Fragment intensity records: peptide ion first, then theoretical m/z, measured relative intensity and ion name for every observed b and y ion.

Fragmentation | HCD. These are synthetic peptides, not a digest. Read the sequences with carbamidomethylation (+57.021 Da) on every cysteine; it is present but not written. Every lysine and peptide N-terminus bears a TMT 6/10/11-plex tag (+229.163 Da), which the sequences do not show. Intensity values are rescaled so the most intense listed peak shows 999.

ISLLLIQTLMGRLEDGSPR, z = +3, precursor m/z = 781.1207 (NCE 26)
175.119 40 y1+
272.172 30 y2+
343.254 90 b1+
416.225 719 y4+
430.286 20 b2+
531.252 50 y5+
543.370 40 b3+
615.817 10 y11++
656.454 60 b4+
660.295 10 y6+
769.539 100 b5+
773.379 20 y7+
784.992 30 b12++
786.912 20 y14++
843.454 30 y15++
882.623 50 b6+
899.996 30 y16++
906.055 80 b14++
956.538 30 y17++
963.568 999 b15++
992.079 20 b16++
1000.054 190 y18++
1010.681 10 b7+
1035.595 120 b17++
1084.122 30 b18++
1111.729 10 b8+

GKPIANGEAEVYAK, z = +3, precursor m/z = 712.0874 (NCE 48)
287.192 300 b1+
322.728 490 b2++
371.255 100 b3++
376.276 849 y1+
427.797 470 b4++
447.313 899 y2+
463.315 300 b5++
520.337 500 b6++
548.848 400 b7++
610.376 649 y3+
613.369 999 b8++
644.450 370 b2+
648.887 230 b9++
709.445 210 y4+
713.409 190 b10++
838.487 110 y5+
854.586 120 b4+
909.524 50 y6+
1039.666 100 b6+
1095.588 40 y8+
1225.730 70 b8+
1425.810 40 b10+

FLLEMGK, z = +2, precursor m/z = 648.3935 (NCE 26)
376.276 160 y1+
377.239 939 b1+
433.297 519 y2+
490.323 909 b2+
564.338 899 y3+
603.407 859 b3+
693.380 959 y4+
732.449 859 b4+
806.464 989 y5+
863.490 519 b5+
919.548 999 y6+

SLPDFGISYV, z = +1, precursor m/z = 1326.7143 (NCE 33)
281.150 20 y2+
317.202 599 b1+
368.182 10 y3+
430.286 979 b2+
527.339 20 b3+
642.366 999 b4+
685.356 10 y6+
789.434 240 b5+
846.456 589 b6+
897.435 130 y8+
959.540 310 b7+
1010.519 30 y9+
1046.572 200 b8+
1209.635 70 b9+

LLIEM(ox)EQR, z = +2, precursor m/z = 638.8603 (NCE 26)
175.119 240 y1+
303.178 999 y2+
343.254 410 b1+
456.338 250 b2+
569.422 260 b3+
579.255 190 y4+
698.465 380 b4+
708.298 100 y5+
821.382 190 y6+
845.500 110 b5+
934.466 330 y7+
974.543 589 b6+
1102.602 180 b7+

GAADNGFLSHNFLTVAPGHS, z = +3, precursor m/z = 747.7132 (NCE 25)
120.081 54 immonium F
243.109 189 y2+
300.130 54 y3+
397.183 999 y4+
468.220 297 y5+
544.293 108 b4+
567.289 54 y6+
590.299 108 y11++
600.304 135 b10++
633.815 81 y12++
657.325 243 b11++
658.336 27 b5+
668.336 108 y7+
690.357 27 y13++
715.357 81 b6+
730.860 378 b12++
781.420 81 y8+
787.402 351 b13++
837.925 189 b14++
849.423 27 y16++
862.426 108 b7+
887.460 216 b15++
922.978 702 b16++
928.489 54 y9+
975.510 54 b8+
1000.015 81 b18++
1042.532 81 y10+
1062.542 81 b9+

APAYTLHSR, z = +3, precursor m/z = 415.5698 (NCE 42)
175.119 470 y1+
200.109 160 y3++
256.651 20 y4++
262.151 300 y2+
301.207 999 b1+
398.260 240 b2+
399.210 390 y3+
469.297 799 b3+
512.294 180 y4+
613.342 150 y5+
632.361 180 b4+
733.408 30 b5+
776.405 30 y6+

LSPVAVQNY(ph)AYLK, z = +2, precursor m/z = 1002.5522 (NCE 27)
343.254 699 b1+
376.276 769 y1+
430.286 999 b2+
489.360 240 y2+
527.339 30 b3+
626.407 440 b4+
652.423 130 y3+
697.445 350 b5+
723.460 90 y4+
787.913 170 y11++
796.513 400 b6+
831.429 140 y12++
924.572 160 b7+
966.490 100 y5+
1038.615 50 b8+
1080.533 150 y6+
1281.644 40 b9+
1307.660 150 y8+
1352.681 40 b10+
1378.697 160 y9+
1477.765 50 y10+
1515.745 40 b11+
1574.818 210 y11+
1628.829 60 b12+
1661.850 100 y12+